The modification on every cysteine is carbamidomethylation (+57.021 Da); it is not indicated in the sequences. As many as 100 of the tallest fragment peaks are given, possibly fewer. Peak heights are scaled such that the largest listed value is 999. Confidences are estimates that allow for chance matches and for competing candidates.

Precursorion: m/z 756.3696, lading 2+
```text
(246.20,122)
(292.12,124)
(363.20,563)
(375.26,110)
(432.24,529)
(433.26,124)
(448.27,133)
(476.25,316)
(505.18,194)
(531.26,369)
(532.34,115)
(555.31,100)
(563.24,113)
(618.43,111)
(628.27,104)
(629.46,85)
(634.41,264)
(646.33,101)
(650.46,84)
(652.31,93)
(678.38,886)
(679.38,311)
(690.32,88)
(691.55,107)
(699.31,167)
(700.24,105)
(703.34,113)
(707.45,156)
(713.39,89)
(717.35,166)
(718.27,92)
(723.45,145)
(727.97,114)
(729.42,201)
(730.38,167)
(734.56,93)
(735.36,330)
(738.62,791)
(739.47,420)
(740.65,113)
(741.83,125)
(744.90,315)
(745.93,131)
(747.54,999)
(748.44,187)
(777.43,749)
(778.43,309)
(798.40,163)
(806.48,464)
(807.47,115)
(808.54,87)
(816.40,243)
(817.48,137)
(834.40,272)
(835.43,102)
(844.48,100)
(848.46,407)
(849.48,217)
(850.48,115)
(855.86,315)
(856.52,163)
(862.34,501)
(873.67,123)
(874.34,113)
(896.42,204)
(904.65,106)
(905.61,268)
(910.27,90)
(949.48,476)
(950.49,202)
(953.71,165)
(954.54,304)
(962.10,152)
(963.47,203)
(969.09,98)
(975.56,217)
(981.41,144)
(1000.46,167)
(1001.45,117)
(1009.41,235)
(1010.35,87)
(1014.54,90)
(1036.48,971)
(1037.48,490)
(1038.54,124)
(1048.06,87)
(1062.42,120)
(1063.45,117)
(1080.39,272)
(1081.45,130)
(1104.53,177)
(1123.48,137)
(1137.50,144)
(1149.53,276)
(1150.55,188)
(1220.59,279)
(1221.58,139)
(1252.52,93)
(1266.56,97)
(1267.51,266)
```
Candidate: CMALSTAVFVGEAR (confidence 99%)
Modified residues: only the fixed ones
Chemical formula: C64H106N18O20S2
Calculated monoisotopic mass: 1510.7272 Da
Precursor mass error: -1.7 ppm
Explained intensity: 52%
Bonds covered: 11 of 13
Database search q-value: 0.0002
Marked peaks: y2 = 246.20; b2 = 292.12; b3 = 363.20; y3 = 375.26; y4 = 432.24; y4 isotope = 433.26; a4 = 448.27; b4 = 476.25; y5 = 531.26; y5 isotope = 532.34; b5 = 563.24; b6-H2O = 646.33; y6 = 678.38; y6 isotope = 679.38; b7-H2O = 717.35; b7-H2O isotope = 718.27; b7 = 735.36; precursor-H2O(2+) = 747.54; y7 = 777.43; y7 isotope = 778.43; b8-H2O = 816.40; b8-H2O isotope = 817.48; b8 = 834.40; b8 isotope = 835.43; y8 = 848.46; y8 isotope = 849.48; y9 = 949.48; y9 isotope = 950.49; b9-H2O = 963.47; b9 = 981.41; y10 = 1036.48; y10 isotope = 1037.48; b11 = 1137.50; y11 = 1149.53; y11 isotope = 1150.55; y12 = 1220.59; y12 isotope = 1221.58; b12 = 1266.56

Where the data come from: Material from Magallana gigas was analysed. Digestion was done with trypsin. Fragments were measured at unit resolution, so match them within 0.5 m/z.